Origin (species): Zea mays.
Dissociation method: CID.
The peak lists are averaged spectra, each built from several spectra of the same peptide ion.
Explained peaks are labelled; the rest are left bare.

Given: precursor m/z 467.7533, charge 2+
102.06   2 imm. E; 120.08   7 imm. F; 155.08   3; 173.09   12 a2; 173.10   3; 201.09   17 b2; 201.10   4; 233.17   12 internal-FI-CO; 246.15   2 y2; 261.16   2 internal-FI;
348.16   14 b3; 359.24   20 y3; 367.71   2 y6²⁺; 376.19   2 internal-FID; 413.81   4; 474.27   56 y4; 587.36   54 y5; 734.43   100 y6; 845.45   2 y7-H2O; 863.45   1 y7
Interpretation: AEFIDLAR, 99%
Modifications: none; Backbone bonds with an ion: 6 of 7; Stretches of unproven order: A7-R8